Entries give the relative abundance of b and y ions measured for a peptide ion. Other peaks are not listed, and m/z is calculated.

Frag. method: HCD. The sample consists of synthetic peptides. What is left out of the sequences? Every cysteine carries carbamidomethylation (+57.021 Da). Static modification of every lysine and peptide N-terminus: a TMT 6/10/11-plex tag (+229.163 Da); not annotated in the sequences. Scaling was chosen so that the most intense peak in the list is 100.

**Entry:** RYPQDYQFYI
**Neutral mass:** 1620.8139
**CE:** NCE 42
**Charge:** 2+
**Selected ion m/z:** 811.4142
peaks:
132.102,2 y1
295.165,6 y2
386.271,13 b1
445.240,100 b5(2+)
526.772,12 b6(2+)
549.335,3 b2
590.801,26 b7(2+)
646.387,2 b3
664.335,2 b8(2+)
733.356,2 y5
774.446,4 b4
889.473,29 b5
1052.536,8 b6
1180.595,5 b7

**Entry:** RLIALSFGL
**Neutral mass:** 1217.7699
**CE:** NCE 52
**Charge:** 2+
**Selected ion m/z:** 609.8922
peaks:
132.102,100 y1
189.123,51 y2
342.242,44 b4(2+)
386.271,91 b1
398.784,13 b5(2+)
499.355,36 b2
612.439,63 b3
683.477,76 b4
796.561,9 b5
883.593,8 b6

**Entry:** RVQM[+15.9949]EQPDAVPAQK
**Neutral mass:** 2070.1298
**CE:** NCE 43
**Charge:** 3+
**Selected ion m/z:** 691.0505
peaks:
193.639,2 b1(2+)
307.203,4 b3(2+)
336.716,12 y4(2+)
376.276,44 y1
380.720,1 b4(2+)
386.271,6 b1
445.242,9 b5(2+)
485.340,3 b2
504.334,45 y2
509.271,15 b6(2+)
557.797,1 b7(2+)
575.371,46 y3
613.398,3 b3
615.311,39 b8(2+)
650.829,4 b9(2+)
672.424,100 y4
771.493,3 y5
842.530,4 y6
889.476,3 b5
1017.535,3 b6
1054.609,1 y8
1229.615,3 b8

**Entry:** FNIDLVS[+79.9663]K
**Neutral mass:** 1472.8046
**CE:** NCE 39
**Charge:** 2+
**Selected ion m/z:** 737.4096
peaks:
376.276,46 y1
377.239,77 b1
491.282,47 b2
492.272,9 y6(2+)
604.366,20 b3
719.393,100 b4
832.477,30 b5
931.545,12 b6

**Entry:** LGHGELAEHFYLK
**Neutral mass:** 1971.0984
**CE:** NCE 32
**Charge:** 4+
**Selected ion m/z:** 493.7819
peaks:
269.171,27 b3(2+)
297.682,16 b4(2+)
326.715,1 y3(2+)
343.254,3 b1
362.203,35 b5(2+)
376.276,63 y1
391.879,62 b9(3+)
400.276,29 b2
418.745,28 b6(2+)
440.901,18 b10(3+)
454.264,33 b7(2+)
468.779,10 y5(2+)
489.360,100 y2
495.256,7 b11(3+)
518.785,77 b8(2+)
524.951,1 y11(3+)
532.951,1 b12(3+)
533.300,3 y6(2+)
537.335,7 b3
568.819,7 y7(2+)
587.314,59 b9(2+)
594.356,2 b4
625.361,13 y8(2+)
652.423,85 y3
660.849,7 b10(2+)
689.882,4 y9(2+)
718.393,20 y10(2+)
723.399,7 b5
742.380,2 b11(2+)
799.492,25 y4
836.483,4 b6
907.520,6 b7
936.550,3 y5
1036.562,27 b8
1065.593,1 y6

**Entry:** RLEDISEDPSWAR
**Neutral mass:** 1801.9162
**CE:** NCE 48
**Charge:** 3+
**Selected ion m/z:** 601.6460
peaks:
175.119,50 y1
193.639,19 b1(2+)
246.156,11 y2
250.181,2 b2(2+)
308.664,2 y5(2+)
314.703,38 b3(2+)
372.216,100 b4(2+)
386.271,7 b1
428.758,4 b5(2+)
432.235,8 y3
472.274,7 b6(2+)
499.355,1 b2
519.267,13 y4
536.795,6 b7(2+)
594.309,16 b8(2+)
616.320,61 y5
628.398,5 b3
743.425,14 b4
856.509,1 b5
943.541,1 b6
947.422,1 y8
1187.611,3 b8

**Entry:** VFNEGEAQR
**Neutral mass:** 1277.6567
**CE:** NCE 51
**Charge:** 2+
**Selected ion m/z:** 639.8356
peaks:
175.119,100 y1
303.178,10 y2
329.239,81 b1
374.215,27 y3
476.307,42 b2
503.257,2 y4
560.279,16 y5
590.350,49 b3
689.321,4 y6
719.393,19 b4
776.414,17 b5
803.364,2 y7
905.457,4 b6
950.433,3 y8

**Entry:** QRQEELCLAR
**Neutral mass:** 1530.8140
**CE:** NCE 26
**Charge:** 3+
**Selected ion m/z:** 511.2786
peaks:
175.119,70 y1
246.156,8 y2
257.669,33 b2(2+)
260.139,5 y4(2+)
316.681,5 y5(2+)
321.698,8 b3(2+)
358.229,5 b1
359.240,14 y3
386.219,36 b4(2+)
450.740,37 b5(2+)
507.283,16 b6(2+)
514.330,6 b2
519.271,39 y4
587.298,54 b7(2+)
587.803,34 y9(2+)
632.355,39 y5
643.840,68 b8(2+)
679.358,100 b9(2+)
761.397,26 y6
890.440,9 y7
1018.499,11 y8

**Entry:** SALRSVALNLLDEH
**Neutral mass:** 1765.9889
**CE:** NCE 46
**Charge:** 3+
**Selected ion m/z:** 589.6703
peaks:
156.077,100 y1
285.119,6 y2
317.202,4 b1
329.216,6 b4(2+)
372.732,4 b5(2+)
388.239,8 b2
400.146,5 y3
422.266,4 b6(2+)
457.785,17 b7(2+)
501.323,8 b3
513.230,2 y4
514.327,16 b8(2+)
571.348,66 b9(2+)
627.890,9 b10(2+)
657.424,2 b4
684.432,2 b11(2+)
741.946,7 b12(2+)
843.525,1 b6
914.562,4 b7
1027.646,2 b8
1141.689,8 b9
1254.773,2 b10

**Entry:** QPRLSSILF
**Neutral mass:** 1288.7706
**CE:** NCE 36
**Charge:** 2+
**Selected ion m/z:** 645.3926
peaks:
166.086,23 y1
279.170,22 y2
358.229,43 b1
362.737,3 b4(2+)
392.254,4 y3
406.253,8 b5(2+)
418.255,3 y7(2+)
449.769,55 b6(2+)
506.311,99 b7(2+)
562.853,100 b8(2+)
611.383,3 b3
811.499,2 b5
835.504,2 y7
898.531,21 b6
932.556,47 y8
1011.615,31 b7
1124.699,6 b8

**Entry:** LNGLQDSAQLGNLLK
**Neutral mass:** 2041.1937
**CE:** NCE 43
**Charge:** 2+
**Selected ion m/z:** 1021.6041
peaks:
343.254,63 b1
376.276,100 y1
457.297,54 b2
489.360,44 y2
514.319,65 b3
602.444,18 y3
627.403,41 b4
716.487,7 y4
755.461,19 b5
773.508,24 y5
870.488,49 b6
886.592,11 y6
957.520,18 b7
1014.651,3 y7
1028.557,17 b8
1085.688,2 y8
1156.616,17 b9
1172.720,5 y9
1269.700,4 b10
1287.747,2 y10
1326.721,2 b11
1415.806,1 y11
1440.764,5 b12

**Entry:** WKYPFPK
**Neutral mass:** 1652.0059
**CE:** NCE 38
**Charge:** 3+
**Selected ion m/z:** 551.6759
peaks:
237.168,4 y2(2+)
376.276,13 y1
387.257,35 b2(2+)
416.250,13 b1
468.789,47 b3(2+)
473.328,100 y2
517.315,4 b4(2+)
590.850,31 b5(2+)
619.389,21 y6(2+)
620.397,14 y3
717.450,43 y4
773.507,7 b2
880.513,12 y5
936.571,7 b3
1180.692,3 b5